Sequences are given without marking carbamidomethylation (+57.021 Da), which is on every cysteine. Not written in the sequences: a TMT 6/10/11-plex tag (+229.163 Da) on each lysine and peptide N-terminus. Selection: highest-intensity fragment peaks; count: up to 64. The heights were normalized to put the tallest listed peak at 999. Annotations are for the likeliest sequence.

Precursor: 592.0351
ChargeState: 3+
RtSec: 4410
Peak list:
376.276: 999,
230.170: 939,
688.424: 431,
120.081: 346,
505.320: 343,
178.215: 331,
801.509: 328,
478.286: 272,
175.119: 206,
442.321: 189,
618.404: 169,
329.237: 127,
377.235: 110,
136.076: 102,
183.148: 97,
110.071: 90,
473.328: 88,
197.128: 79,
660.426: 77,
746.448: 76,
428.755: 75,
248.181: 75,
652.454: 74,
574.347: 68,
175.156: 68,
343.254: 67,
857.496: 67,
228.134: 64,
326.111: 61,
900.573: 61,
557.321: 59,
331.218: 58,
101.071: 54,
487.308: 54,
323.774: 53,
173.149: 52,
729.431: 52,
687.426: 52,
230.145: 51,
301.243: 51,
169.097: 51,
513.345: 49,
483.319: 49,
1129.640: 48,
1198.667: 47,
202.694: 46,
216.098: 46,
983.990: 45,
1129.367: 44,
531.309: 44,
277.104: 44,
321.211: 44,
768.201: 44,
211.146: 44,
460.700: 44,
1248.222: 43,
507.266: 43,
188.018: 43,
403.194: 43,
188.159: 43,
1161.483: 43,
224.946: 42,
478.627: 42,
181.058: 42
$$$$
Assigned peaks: 101.071 is immonium Q | 120.081 is immonium F | 183.148 is PI-28 internal | 211.146 is PI internal | 228.134 is VQ internal | 230.170 is whole tag | 376.276 is y1 | 377.235 is b1 | 428.755 is y5-18(2+) | 478.286 is b2 | 487.308 is y2-18 | 505.320 is y2 | 557.321 is b3-18 | 618.404 is y3 | 660.426 is a4 | 688.424 is b4 | 729.431 is y4-17 | 801.509 is b5 | 857.496 is y5-17 | 900.573 is b6
Peptide call: FTPILVQQLEK
Estimated probability: 0.99
Chemical formula: C78[13C]8H142N16[15N]2O21 | Calculated monoisotopic mass: 1773.0806 Da | Share of listed intensity explained: 60% | From protein: Thioredoxin reductase 3 (Txnrd3, Q99MD6) | Residues: 404-414 | Taxon: Mus musculus | Neutral mass: 1773.083 Da

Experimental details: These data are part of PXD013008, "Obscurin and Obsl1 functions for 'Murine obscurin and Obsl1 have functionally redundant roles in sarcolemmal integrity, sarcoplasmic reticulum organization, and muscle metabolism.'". In terms of species, the sample is from Mus musculus. The sample: run type: fraction series; material: soleus muscle. Peptides were generated by digestion with trypsin. Recorded with HCD fragmentation (instrument: LTQ Orbitrap Elite).